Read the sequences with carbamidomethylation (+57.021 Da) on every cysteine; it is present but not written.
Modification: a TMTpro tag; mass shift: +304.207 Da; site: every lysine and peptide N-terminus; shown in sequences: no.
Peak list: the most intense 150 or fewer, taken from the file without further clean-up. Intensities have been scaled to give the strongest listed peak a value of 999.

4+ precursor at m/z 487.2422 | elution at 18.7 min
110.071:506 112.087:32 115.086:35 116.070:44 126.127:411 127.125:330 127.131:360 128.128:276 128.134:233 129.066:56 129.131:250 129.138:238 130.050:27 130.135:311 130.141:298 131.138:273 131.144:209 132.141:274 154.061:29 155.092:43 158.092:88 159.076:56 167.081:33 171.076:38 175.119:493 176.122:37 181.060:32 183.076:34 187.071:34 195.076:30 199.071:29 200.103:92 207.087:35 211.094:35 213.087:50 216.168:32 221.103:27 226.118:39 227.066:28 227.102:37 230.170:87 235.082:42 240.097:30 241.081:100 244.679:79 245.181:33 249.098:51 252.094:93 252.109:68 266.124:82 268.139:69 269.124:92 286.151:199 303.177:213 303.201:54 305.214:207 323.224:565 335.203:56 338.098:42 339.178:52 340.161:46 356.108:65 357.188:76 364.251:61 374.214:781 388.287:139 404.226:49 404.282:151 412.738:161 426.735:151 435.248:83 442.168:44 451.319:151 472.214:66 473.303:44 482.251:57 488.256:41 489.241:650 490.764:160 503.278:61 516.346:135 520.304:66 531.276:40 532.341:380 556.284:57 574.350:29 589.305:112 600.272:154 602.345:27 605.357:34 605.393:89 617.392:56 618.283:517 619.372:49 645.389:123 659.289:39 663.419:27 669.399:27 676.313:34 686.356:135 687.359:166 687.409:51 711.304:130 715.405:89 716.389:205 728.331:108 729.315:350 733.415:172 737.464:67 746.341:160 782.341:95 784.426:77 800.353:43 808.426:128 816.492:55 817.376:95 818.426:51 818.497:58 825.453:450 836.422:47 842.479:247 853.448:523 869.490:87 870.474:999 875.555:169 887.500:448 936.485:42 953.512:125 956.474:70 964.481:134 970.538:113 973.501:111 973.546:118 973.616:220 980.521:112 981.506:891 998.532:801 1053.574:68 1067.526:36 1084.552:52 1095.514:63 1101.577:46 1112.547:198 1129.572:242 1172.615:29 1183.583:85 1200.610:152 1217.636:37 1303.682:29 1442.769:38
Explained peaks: {"110.071": "immonium H", "112.087": "immonium R-NH3", "126.127": "reporter ion", "127.125": "reporter ion", "127.131": "reporter ion", "128.128": "reporter ion", "128.134": "reporter ion", "129.131": "reporter ion", "129.138": "reporter ion", "130.135": "reporter ion", "130.141": "reporter ion", "131.138": "reporter ion", "131.144": "reporter ion", "132.141": "reporter ion", "158.092": "y1-NH3", "159.076": "int(DA-CO)", "175.119": "y1", "176.122": "y1 iso1", "187.071": "int(DA)", "200.103": "int(AQ)", "252.109": "int(NH)", "266.124": "int(HQ)", "286.151": "y2-NH3", "303.177": "y2", "305.214": "whole tag", "357.188": "y3-NH3", "374.214": "y3", "426.735": "b5-H2O++", "472.214": "y4-NH3", "489.241": "y4", "490.764": "b6-H2O++", "503.278": "b2-NH3", "520.304": "b2", "556.284": "b7-H2O++", "600.272": "y5-H2O", "602.345": "b3-NH3", "618.283": "y5", "619.372": "b3", "715.405": "b4-H2O", "716.389": "b4-NH3", "728.331": "y6-H2O", "729.315": "y6-NH3", "733.415": "b4", "746.341": "y6", "800.353": "y7-NH3", "817.376": "y7", "842.479": "a5", "853.448": "b5-NH3", "870.474": "b5", "970.538": "a6", "980.521": "b6-H2O", "981.506": "b6-NH3", "998.532": "b6", "1101.577": "a7", "1112.547": "b7-NH3", "1129.572": "b7", "1172.615": "a8", "1183.583": "b8-NH3", "1200.610": "b8"}
Best hit: QSVNHQMAQEDAQR, probability 99%
Molecular formula: C72[13C]7H129N25[15N]2O28S | Precursor mass error: +0.0 ppm | Intensity explained: 65% | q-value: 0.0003 | From protein: Annexin A7 (Anxa7, Q07076) | Residues: 310-323 | Taxon: Mus musculus | Precursor neutral mass: 1944.940 Da

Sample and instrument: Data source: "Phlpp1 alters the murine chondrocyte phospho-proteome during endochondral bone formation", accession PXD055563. Organism: Mus musculus. Experimental condition: material: chondrocytes; extract: total protein (unenriched); fraction: 02. The protease used was trypsin. MS instrument: Orbitrap Fusion Lumos.